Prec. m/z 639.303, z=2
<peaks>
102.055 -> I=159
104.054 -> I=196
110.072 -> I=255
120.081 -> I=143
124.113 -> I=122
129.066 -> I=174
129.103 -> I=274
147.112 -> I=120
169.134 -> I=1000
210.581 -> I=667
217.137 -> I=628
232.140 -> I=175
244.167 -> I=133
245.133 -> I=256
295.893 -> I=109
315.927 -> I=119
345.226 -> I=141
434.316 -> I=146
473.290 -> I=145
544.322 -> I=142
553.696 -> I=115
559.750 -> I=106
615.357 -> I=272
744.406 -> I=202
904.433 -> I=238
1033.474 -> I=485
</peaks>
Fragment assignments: 232.140 y2 | 345.226 y3 | 473.290 y4 | 544.322 y5 | 615.357 y6 | 744.406 y7 | 904.433 y8 | 1033.474 y9 | 245.133 b2 | 217.137 a2 | 102.055 immonium E | 104.054 immonium M
Putative peptide: LMEC(cam)EAAQLGR
Probability: 99%
Close rivals: none found
PTMs: carbamidomethylation on C4; Theoretical neutral mass: 1276.5904 Da; Matched intensity: 47%; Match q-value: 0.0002; Protein: DNA mismatch repair protein MutS (mutS, Q0KCC0); Taxon: Cupriavidus necator; Precursor neutral mass: 1276.591 Da; Order taken from the database: L1-M2, G10-R11

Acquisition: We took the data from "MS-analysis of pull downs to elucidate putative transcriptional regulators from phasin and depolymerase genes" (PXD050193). Sample origin: Cupriavidus necator H16. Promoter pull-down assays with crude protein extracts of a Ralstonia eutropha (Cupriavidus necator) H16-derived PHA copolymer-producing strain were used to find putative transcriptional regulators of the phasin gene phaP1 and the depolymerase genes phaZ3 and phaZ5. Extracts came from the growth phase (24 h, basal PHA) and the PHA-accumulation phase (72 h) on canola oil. Sample conditions: strain: Re2058/pCB113 (derived from H16); material: promoter pull-down eluate from crude protein extract; medium: mineral salts medium with canola oil and urea; treatment: promoter DNA pull-down. Cleaved with trypsin. The experiment used Q Exactive HF as its mass spectrometer. The peak lists were processed by MaxQuant, which moves fragments of known charge to their 1+ m/z.